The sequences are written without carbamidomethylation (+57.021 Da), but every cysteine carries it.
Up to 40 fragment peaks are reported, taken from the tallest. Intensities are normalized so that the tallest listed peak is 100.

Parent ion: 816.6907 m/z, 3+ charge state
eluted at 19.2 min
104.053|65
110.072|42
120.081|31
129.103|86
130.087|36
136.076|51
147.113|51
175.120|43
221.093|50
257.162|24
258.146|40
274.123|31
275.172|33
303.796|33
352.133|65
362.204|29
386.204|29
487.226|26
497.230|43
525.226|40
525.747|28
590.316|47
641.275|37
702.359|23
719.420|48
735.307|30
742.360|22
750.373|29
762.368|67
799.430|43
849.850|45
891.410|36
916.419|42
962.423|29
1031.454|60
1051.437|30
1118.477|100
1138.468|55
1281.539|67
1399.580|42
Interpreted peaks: y1 +K 147.113; y2 +Q 275.172; y5 +SVE 590.316; y7 +GD 762.368; y8 +E 891.410; y9 +C 1051.437; y10 +S 1138.468; y13 +GGF 1399.580; y16++ +PSN[Deamidated] 849.850; y18++ +PK 962.423; b2 +IC 274.123; b4 +NH 525.226; b6 +PK 750.373; y1-H2O 129.103; y1-NH3 130.087; y2-H2O 257.162; y2-NH3 258.146; y3-H2O 386.204; a4 497.230; imm(H) 110.072; imm(F) 120.081
Top candidate: ICNHPKPSN[Deamidated]GGFSCEGDSVEQK
Est. probability: 90%
Could also be: none in contention
Share of listed intensity explained: 50%
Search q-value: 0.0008
Protein match: Uncharacterized protein LOC116293538 isoform X1 (LOC116293538, A0A6P8HKE0)
Position in protein: 2348-2369
Precursor neutral mass: 2447.050 Da
Order taken from the database: I1-C2, N3-H4, P5-K6, P7-N9, G10-F12, G16-D17, S18-E20

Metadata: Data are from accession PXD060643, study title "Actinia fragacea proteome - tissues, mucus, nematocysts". Organism: Actinia fragacea. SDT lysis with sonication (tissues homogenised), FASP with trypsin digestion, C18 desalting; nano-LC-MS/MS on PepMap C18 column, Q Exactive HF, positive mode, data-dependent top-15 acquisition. Experimental condition: extract: SDT buffer protein extract, trypsin digest. Digest: trypsin. Spectra were acquired by HCD fragmentation; the instrument was Q Exactive HF.